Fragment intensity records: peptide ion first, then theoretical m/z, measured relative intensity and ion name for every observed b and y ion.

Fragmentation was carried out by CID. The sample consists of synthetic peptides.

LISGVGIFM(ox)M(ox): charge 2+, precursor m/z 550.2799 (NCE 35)
(166.053;7) "y1"
(227.175;6) "b2"
(313.089;10) "y2"
(314.207;22) "b3"
(371.229;2) "b4"
(460.157;100) "y3"
(470.297;29) "b5"
(527.319;7) "b6"
(573.241;3) "y4"
(630.263;20) "y5"
(640.403;41) "b7"
(729.331;3) "y6"
(786.352;6) "y7"
(787.471;13) "b8"
(873.384;2) "y8"
(934.507;2) "b9"

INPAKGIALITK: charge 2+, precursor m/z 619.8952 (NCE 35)
(228.134;5) "b2"
(248.160;4) "y2"
(291.174;1) "b6^2"
(325.187;1) "b3"
(358.239;1) "y7^2"
(361.245;2) "y3"
(383.235;1) "b8^2"
(396.224;3) "b4"
(422.287;3) "y8^2"
(457.805;1) "y9^2"
(474.329;2) "y4"
(496.319;1) "b10^2"
(506.332;100) "y10^2"
(524.319;1) "b5"
(545.366;5) "y5"
(563.353;8) "y11^2"
(581.341;1) "b6"
(658.450;2) "y6"
(694.425;1) "b7"
(715.471;24) "y7"
(765.462;3) "b8"
(843.566;8) "y8"
(878.546;2) "b9"
(914.603;2) "y9"
(991.630;6) "b10"
(1011.656;22) "y10"
(1092.678;3) "b11"
(1125.699;1) "y11"

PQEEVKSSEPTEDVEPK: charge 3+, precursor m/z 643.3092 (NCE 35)
(187.108;1) "y3^2"
(226.119;21) "b2"
(244.166;31) "y2"
(294.155;1) "y5^2"
(355.161;16) "b3"
(356.187;3) "b6^2"
(373.208;2) "y3"
(399.703;2) "b7^2"
(409.201;2) "y7^2"
(443.219;12) "b8^2"
(457.727;44) "y8^2"
(472.277;32) "y4"
(484.204;15) "b4"
(507.741;14) "b9^2"
(522.248;1) "y9^2"
(556.267;7) "b10^2"
(583.272;32) "b5"
(587.304;11) "y5"
(606.791;4) "b11^2"
(671.312;12) "b12^2"
(673.328;10) "y12^2"
(711.367;13) "b6"
(716.346;13) "y6"
(722.862;22) "y13^2"
(728.826;48) "b13^2"
(778.360;15) "b14^2"
(787.383;14) "y14^2"
(798.399;2) "b7"
(817.394;13) "y7"
(842.881;69) "b15^2"
(851.905;100) "y15^2"
(885.431;6) "b8"
(891.407;5) "b16^2"
(914.447;79) "y8"
(1014.474;32) "b9"
(1043.489;5) "y9"
(1111.527;1) "b10"
(1130.521;7) "y10"
(1212.574;1) "b11"
(1217.553;8) "y11"
(1341.617;1) "b12"
(1345.648;1) "y12"
(1444.717;1) "y13"
(1456.644;1) "b13"
(1555.712;1) "b14"
(1684.755;1) "b15"

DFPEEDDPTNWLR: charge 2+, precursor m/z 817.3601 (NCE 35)
(263.103;1) "b2"
(288.203;1) "y2"
(360.155;1) "b3"
(451.230;1) "y7^2"
(474.282;3) "y3"
(489.198;1) "b4"
(573.265;1) "y9^2"
(588.325;1) "y4"
(618.241;1) "b5"
(637.786;1) "y10^2"
(686.312;100) "y11^2"
(689.373;2) "y5"
(733.268;1) "b6"
(759.847;2) "y12^2"
(786.426;10) "y6"
(848.294;3) "b7"
(901.453;5) "y7"
(945.347;1) "b8"
(1016.480;4) "y8"
(1046.395;1) "b9"
(1145.522;3) "y9"
(1160.438;1) "b10"
(1274.565;1) "y10"
(1346.517;2) "b11"
(1371.618;2) "y11"
(1459.601;2) "b12"

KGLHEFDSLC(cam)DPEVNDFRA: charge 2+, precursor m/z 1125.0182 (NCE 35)
(393.224;10) "y3"
(436.267;1) "b4"
(508.251;1) "y4"
(514.264;1) "b9^2"
(565.309;2) "b5"
(594.279;1) "b10^2"
(611.761;1) "y10^2"
(622.294;2) "y5"
(651.793;1) "b11^2"
(668.304;1) "y11^2"
(700.319;1) "b12^2"
(712.378;2) "b6"
(721.363;5) "y6"
(769.333;1) "y13^2"
(814.375;1) "b14^2"
(827.405;16) "b7"
(850.405;1) "y7"
(871.396;1) "b15^2"
(907.388;1) "y15^2"
(914.437;2) "b8"
(928.910;1) "b16^2"
(947.458;100) "y8"
(975.918;5) "y16^2"
(1002.444;1) "b17^2"
(1027.521;5) "b9"
(1032.460;2) "y17^2"
(1060.971;6) "y18^2"
(1062.485;5) "y9"
(1080.494;5) "b18^2"
(1187.551;3) "b10"
(1222.516;5) "y10"
(1302.578;73) "b11"
(1335.600;3) "y11"
(1399.631;1) "b12"
(1422.632;18) "y12"
(1528.674;3) "b13"
(1537.659;4) "y13"
(1627.742;2) "b14"
(1684.727;5) "y14"
(1741.785;1) "b15"
(1813.770;3) "y15"
(1856.812;11) "b16"
(1950.829;1) "y16"